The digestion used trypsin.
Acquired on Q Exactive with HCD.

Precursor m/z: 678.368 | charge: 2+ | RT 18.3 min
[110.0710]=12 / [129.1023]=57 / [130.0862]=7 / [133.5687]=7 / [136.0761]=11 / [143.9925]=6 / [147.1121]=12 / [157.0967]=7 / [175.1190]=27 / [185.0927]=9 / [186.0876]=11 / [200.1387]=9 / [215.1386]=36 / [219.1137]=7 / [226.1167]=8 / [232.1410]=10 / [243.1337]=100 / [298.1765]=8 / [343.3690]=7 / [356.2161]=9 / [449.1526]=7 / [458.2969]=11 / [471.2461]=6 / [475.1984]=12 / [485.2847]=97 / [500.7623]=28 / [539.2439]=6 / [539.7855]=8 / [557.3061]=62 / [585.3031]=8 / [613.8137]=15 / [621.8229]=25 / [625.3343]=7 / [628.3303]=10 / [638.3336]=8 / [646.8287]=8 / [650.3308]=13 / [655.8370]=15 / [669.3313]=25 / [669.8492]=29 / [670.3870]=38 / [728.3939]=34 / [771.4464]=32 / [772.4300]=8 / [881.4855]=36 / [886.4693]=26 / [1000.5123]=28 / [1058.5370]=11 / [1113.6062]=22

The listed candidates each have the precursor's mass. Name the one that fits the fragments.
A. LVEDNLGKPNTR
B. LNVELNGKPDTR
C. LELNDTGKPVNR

Pick C, LELNDTGKPVNR. Looking at matched b and y ions, we get 2 for A, 2 for B and 12 for C.

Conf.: 0.99
Explained peaks: 175.1190 is y1; 215.1386 is a2; 243.1337 is b2; 356.2161 is b3; 485.2847 is y4; 500.7623 is y9^2+; 557.3061 is y10^2+; 621.8229 is y11^2+; 669.8492 is p-NH3^2+; 670.3870 is y6; 771.4464 is y7; 886.4693 is y8; 1000.5123 is y9; 1113.6062 is y10